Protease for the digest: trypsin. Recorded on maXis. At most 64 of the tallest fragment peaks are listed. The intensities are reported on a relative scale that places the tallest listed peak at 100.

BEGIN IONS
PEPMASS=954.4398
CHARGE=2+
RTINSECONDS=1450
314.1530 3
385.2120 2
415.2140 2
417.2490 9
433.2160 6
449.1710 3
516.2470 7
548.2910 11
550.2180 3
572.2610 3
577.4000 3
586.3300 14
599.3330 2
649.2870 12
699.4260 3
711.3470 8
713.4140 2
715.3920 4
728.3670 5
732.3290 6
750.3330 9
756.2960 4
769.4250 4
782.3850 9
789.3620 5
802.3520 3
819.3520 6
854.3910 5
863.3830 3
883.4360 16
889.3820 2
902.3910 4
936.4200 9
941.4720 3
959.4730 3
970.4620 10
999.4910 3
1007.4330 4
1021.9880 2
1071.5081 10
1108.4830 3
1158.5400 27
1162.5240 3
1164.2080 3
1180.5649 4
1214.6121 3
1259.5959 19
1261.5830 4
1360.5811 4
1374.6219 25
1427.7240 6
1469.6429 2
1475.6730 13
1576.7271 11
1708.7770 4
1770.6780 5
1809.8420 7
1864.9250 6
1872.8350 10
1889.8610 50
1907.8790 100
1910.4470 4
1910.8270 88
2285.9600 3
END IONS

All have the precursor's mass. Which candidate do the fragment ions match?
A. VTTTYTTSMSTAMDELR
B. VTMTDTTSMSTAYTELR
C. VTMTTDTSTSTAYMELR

C
b and y ions with a match: 2 for A, 10 for B and 17 for C.

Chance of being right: 99%
Interpreted peaks:
417.2490,y3
548.2910,y4
711.3470,y5
782.3850,y6
883.4360,y7
970.4620,y8
1071.5081,y9
1158.5400,y10
1259.5959,y11
1374.6219,y12
1475.6730,y13
1576.7271,y14
854.3910,y15 2+
433.2160,b4
649.2870,b6
750.3330,b7
1360.5811,b13
314.1530,b3-H2O
516.2470,b5-H2O
732.3290,b7-H2O
819.3520,b8-H2O
1007.4330,b10-H2O
1108.4830,b11-H2O
1907.8790,precursor
449.1710,int. MTTD